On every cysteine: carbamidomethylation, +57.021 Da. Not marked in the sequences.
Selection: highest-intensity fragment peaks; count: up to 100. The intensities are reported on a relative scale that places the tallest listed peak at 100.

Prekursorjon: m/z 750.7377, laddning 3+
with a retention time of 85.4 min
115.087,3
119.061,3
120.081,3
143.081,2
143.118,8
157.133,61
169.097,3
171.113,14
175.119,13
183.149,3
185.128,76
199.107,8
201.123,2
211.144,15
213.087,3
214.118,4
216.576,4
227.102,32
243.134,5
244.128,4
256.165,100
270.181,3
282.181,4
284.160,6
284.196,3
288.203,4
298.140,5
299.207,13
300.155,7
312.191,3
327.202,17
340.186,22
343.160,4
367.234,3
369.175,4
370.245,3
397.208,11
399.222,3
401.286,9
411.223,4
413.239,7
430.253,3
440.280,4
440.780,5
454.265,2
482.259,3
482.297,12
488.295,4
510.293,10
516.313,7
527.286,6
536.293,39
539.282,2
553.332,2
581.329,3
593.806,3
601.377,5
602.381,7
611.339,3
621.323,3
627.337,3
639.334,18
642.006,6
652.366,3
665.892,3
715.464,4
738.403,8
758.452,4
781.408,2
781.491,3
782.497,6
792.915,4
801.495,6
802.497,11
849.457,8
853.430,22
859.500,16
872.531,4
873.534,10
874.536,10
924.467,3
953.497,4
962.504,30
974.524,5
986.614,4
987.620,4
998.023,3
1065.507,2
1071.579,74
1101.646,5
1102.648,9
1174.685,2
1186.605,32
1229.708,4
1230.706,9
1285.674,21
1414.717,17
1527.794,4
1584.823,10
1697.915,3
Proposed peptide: ALAAPELGLEVDPDTK[GG]DLLR
ID confidence: firm
Other contenders: none in contention
PTMs: a diglycine remnant of ubiquitin on K16
Explained intensity: 74%
Neutral mass: 2249.191 Da
Assignments:
  175.12 y(1)
  288.20 y(2)
  401.29 y(3)
  516.31 y(4)
  758.45 y(5)
  859.50 y(6)
  430.25 y(6)²⁺
  974.52 y(7)
  1071.58 y(8)
  536.29 y(8)²⁺
  1186.61 y(9)
  593.81 y(9)²⁺
  1285.67 y(10)
  1414.72 y(11)
  1527.79 y(12)
  1584.82 y(13)
  792.92 y(13)²⁺
  1697.92 y(14)
  849.46 y(14)²⁺
  962.50 y(16)²⁺
  998.02 y(17)²⁺
  185.13 b(2)
  256.17 b(3)
  327.20 b(4)
  527.29 y(8)-H2O²⁺
  953.50 y(16)-H2O²⁺
  157.13 a(2)
  299.21 a(4)
  115.09 int AA-CO
  143.08 int AA
  143.12 int LG-CO
  169.10 int AP
  171.11 int LG
  199.11 int PE-CO
  213.09 int DP
  227.10 int PE
  243.13 int EL
  284.20 int LGL
  298.14 int APE
  300.16 int ELG
  340.19 int PEL
  369.18 int AAPE
  397.21 int PELG
  399.22 int GLEV
  411.22 int APEL
  413.24 int ELGL
  510.29 int PELGL
  639.33 int PELGLE

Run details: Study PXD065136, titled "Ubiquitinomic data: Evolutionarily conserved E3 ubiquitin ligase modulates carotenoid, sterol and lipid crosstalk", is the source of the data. Origin (species): Phaffia rhodozyma. Recorded for this sample: strain: CBS 6938; genotype: wild type; material: cells; time: 12 h culture; extract: K-ε-GG ubiquitin remnant peptide enrichment. Enzyme used for proteolysis: trypsin. Instrument and fragmentation method: Q Exactive HF-X, HCD.